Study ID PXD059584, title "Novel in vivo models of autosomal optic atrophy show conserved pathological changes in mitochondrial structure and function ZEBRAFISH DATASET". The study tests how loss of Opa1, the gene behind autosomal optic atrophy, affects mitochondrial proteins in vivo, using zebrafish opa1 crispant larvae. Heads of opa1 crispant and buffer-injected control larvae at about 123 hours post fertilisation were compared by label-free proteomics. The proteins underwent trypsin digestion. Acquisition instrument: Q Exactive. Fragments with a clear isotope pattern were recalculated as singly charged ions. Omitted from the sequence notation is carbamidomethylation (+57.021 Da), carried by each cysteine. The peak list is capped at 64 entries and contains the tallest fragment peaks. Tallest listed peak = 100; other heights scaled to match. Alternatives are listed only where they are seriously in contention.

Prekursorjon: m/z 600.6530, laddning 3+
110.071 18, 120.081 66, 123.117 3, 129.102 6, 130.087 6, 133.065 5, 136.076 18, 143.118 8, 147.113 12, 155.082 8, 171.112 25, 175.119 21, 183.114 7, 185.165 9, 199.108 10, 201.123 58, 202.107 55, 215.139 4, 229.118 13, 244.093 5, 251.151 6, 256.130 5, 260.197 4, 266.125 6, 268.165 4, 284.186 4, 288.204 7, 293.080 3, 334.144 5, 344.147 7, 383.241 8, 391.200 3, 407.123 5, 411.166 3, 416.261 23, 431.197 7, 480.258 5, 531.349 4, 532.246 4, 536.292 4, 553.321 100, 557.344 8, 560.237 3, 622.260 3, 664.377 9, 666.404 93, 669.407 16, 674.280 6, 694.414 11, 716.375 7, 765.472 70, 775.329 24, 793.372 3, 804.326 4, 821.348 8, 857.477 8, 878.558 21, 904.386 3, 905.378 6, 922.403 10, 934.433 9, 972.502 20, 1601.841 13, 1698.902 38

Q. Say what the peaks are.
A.
175.119 → y1
288.204 → y2
416.261 → y3
553.321 → y4
666.404 → y5
765.472 → y6
383.241 → y6^2
878.558 → y7
716.375 → y11^2
1601.841 → y13
1698.902 → y14
199.108 → b2
256.130 → b3
532.246 → b5
775.329 → b7
922.403 → b8
536.292 → y4-NH3
904.386 → b8-H2O
905.378 → b8-NH3
171.112 → a2
155.082 → int PG
244.093 → int EN
251.151 → int IH
266.125 → int HQ
268.165 → int PGL
293.080 → int M(diox)E
334.144 → int GLM(diox)
407.123 → int M(diox)EN
431.197 → int PGLM(diox)
560.237 → int PGLM(diox)E
674.280 → int PGLM(diox)EN
110.071 → immonium H
120.081 → immonium F

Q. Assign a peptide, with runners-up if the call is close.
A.
- TPGLM(diox)ENFLVIHQLR (prob. 90%)